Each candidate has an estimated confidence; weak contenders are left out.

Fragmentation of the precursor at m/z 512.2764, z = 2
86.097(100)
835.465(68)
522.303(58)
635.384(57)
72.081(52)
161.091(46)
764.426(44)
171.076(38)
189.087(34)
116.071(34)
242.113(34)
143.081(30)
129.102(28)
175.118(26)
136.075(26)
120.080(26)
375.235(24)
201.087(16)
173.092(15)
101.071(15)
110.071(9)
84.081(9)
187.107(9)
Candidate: STAELFSLR (very high, 99%)
Modified residues: none
Molecular formula: C45H74N12O15
Theoretical neutral mass: 1022.5397 Da
Precursor mass error: -1.4 ppm
Intensity explained: 74%
Bond coverage: 6 of 8
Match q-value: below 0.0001
Source protein: Peptidase, TldD/PmbA family (PP_4949, Q88D78)
Interpreted peaks: immonium L/I = 86.097 | immonium F = 120.080 | a2 = 161.091 | b2-H2O = 171.076 | internal TA = 173.092 | y1 = 175.118 | b2 = 189.087 | internal AE = 201.087 | b3-H2O = 242.113 | y3 = 375.235 | y4 = 522.303 | y5 = 635.384 | y6 = 764.426 | y7 = 835.465

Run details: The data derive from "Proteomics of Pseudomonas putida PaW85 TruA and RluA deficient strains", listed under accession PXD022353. Material from Pseudomonas putida KT2440 was analysed. The sample: strain: PaW85 (KT2440 isogenic); material: whole cells; genotype: rluA deletion; medium: M9 glucose + casamino acids; time: mid-log phase. Proteolysis was carried out with trypsin. Note that the instrument was LTQ Orbitrap XL.